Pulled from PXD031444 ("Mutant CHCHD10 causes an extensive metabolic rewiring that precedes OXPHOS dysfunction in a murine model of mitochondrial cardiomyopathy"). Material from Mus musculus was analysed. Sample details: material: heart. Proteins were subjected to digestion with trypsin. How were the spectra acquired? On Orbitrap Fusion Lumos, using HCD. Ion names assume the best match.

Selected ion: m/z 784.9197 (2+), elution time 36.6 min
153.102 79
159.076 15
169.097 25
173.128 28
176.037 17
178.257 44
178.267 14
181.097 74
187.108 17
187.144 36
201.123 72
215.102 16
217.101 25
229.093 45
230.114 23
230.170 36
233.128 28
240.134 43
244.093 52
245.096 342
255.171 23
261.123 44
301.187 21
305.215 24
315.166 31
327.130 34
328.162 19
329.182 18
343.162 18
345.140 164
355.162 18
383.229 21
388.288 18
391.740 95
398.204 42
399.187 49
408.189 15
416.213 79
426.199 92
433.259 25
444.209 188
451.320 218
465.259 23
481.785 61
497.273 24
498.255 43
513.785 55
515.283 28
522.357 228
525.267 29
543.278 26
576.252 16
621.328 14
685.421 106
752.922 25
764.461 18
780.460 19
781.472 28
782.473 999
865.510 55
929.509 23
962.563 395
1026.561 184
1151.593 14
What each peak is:
* 451.32 = y1
* 522.36 = y2
* 685.42 = y3
* 782.47 = y4
* 929.51 = y5
* 1026.56 = y6
* 513.79 = y6(2+)
* 201.12 = b2
* 329.18 = b4
* 444.21 = b5
* 543.28 = b6
* 764.46 = y4-18
* 865.51 = y5-64
* 962.56 = y6-64
* 481.79 = y6-64(2+)
* 240.13 = b3-18
* 426.20 = b5-18
* 525.27 = b6-18
* 173.13 = a2
* 301.19 = a4
* 416.21 = a5
* 515.28 = a6
* 752.92 = precursor-64(2+)
* 159.08 = internal-TG
* 187.11 = internal-DV-28
* 215.10 = internal-DV
* 217.10 = internal-PM[Oxidation]-28
* 230.11 = internal-TGA
* 233.13 = internal-PY-28
* 244.09 = internal-GAD
* 245.10 = internal-PM[Oxidation]
* 261.12 = internal-PY
* 343.16 = internal-GADV
* 345.14 = internal-TGAD
* 576.25 = internal-PM[Oxidation]PYA
* 305.22 = intact tag
Likeliest peptide: VTGADVPM[Oxidation]PYAK[TMTpro]
Assignment confidence: 99%
Calculated monoisotopic mass: 1567.8241 Da | Mass error: +0.5 ppm | Explained intensity: 80% | Backbone bonds with an ion: 9 of 11 | Source protein: Pyruvate dehydrogenase E1 component subunit beta, mitochondrial (Pdhb, Q9D051) | Position in protein: 325-336 | Observed mass: 1567.825 Da